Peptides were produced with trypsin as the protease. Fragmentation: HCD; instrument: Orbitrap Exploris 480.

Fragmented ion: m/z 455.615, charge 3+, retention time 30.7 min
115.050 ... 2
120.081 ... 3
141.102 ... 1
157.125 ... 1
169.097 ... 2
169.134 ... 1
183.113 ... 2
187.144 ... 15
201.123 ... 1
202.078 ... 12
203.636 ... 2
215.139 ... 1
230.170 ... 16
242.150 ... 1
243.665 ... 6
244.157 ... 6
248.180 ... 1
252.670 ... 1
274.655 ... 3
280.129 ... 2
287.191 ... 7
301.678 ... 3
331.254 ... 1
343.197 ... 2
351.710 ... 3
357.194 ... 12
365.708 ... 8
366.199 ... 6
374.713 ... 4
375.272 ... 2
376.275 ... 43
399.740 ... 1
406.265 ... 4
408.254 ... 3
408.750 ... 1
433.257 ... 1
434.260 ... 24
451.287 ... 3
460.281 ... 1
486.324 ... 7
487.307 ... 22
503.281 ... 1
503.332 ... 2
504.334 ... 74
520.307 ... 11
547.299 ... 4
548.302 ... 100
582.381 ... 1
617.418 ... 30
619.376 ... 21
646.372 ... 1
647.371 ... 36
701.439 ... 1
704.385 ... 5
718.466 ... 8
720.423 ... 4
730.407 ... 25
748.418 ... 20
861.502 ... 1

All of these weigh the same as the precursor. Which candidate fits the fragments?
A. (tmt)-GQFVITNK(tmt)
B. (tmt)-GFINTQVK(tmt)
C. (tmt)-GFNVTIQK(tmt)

The answer is (tmt)-GFNVTIQK(tmt), option C.

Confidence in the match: 0.99
Peak annotations: 376.28 is y(1), 504.33 is y(2), 252.67 is y(2)++, 617.42 is y(3), 718.47 is y(4), 287.19 is b(1), 434.26 is b(2), 548.30 is b(3), 647.37 is b(4), 748.42 is b(5), 861.50 is b(6), 486.32 is y(2)-H2O, 487.31 is y(2)-NH3, 244.16 is y(2)-NH3++, 701.44 is y(4)-NH3, 730.41 is b(5)-H2O, 406.27 is a(2), 520.31 is a(3), 619.38 is a(4), 720.42 is a(5), 183.11 is internal VT-H2O, 187.14 is internal TI-CO, 201.12 is internal VT, 215.14 is internal TI, 242.15 is internal IQ, 343.20 is internal TIQ, 120.08 is imm F, 230.17 is whole tag